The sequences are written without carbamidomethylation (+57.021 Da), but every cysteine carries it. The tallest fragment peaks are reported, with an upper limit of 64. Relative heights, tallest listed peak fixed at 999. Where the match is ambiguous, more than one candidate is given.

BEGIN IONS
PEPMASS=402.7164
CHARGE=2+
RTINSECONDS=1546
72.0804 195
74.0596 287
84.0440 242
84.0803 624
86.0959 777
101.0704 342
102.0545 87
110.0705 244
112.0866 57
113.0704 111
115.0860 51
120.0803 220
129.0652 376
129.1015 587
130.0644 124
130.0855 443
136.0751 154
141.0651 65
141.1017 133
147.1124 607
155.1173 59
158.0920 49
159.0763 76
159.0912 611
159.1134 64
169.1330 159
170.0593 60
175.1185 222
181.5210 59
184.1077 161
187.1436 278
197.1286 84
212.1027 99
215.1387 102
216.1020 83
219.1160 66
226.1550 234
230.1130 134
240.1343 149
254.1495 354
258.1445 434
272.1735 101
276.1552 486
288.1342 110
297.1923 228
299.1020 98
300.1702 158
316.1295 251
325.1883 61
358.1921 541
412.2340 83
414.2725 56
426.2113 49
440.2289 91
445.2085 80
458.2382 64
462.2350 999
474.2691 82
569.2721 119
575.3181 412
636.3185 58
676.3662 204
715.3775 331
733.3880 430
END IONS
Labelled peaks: 74.06 immonium T, 84.04 immonium E-H2O, 84.08 immonium K-NH3, 86.10 immonium L/I, 101.07 a_2, 102.05 immonium E, 129.07 b_2, 129.10 y_1-H2O, 130.09 y_1-NH3, 141.07 internal-GT-H2O, 147.11 y_1, 159.08 internal-GT, 159.09 immonium W, 187.14 internal-TL-CO, 197.13 internal-TL-H2O, 212.10 b_3-H2O, 215.14 internal-TL, 230.11 b_3, 258.14 y_2-H2O, 272.17 internal-LW-CO, 276.16 y_2, 288.13 internal-WE-CO, 300.17 internal-LW, 316.13 internal-WE, 325.19 b_4-H2O, 358.19 y_6-H2O++, 445.21 y_3-NH3, 458.24 internal-GTLW, 462.24 y_3, 575.32 y_4, 676.37 y_5, 715.38 y_6-H2O, 733.39 y_6
Best hit: AGTLWEK (firm)
PTMs: none
Calculated monoisotopic mass: 803.4178 Da
Matched intensity: 73%
Precursor neutral mass: 803.418 Da

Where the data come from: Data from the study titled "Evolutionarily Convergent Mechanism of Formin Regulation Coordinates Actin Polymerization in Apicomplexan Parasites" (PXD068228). The biological source of the sample is Toxoplasma gondii ME49. Conditions of this sample: strain: ME49; extract: in-gel tryptic digest. The proteins were cleaved with trypsin. MS/MS acquired on Orbitrap Eclipse.